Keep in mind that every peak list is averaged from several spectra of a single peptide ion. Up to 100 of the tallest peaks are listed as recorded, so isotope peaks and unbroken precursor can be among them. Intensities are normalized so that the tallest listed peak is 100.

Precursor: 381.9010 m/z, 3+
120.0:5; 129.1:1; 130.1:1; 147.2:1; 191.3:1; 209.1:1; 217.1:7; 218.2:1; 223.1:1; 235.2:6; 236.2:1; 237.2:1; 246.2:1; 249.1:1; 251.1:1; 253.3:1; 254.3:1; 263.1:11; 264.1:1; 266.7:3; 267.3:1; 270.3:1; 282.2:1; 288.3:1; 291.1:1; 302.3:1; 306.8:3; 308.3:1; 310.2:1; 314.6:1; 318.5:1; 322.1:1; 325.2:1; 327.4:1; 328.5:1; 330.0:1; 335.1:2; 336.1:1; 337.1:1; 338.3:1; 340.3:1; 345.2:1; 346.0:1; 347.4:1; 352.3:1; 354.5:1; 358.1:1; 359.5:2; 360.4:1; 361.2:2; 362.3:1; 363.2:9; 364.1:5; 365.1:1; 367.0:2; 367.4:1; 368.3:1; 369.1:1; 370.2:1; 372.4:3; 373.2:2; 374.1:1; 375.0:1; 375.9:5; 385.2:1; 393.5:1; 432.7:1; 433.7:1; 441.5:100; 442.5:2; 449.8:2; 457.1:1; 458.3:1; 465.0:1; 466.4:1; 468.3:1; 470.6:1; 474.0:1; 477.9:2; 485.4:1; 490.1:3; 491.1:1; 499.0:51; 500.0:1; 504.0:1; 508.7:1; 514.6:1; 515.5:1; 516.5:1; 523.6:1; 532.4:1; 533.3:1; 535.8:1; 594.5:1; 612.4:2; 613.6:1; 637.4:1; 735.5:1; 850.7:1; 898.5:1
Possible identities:
* FDLRPGVLVK | very high
Monoisotopic mass: 1142.6812 Da
Protein: S-adenosylmethionine synthase (sam1, O60198)
Organism: Schizosaccharomyces pombe
Order not shown by the fragments: L3-R4, P5-K10
Peak labels: 441.5 -> y8++; 499.0 -> y9++; 263.1 -> b2; 235.2 -> a2; 266.7 -> b4++; 612.4 -> y6; 613.6 -> y6 iso1

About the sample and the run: Sample: Schizosaccharomyces pombe. Fragmentation mode: CID. Fragment tolerance: 0.5 m/z.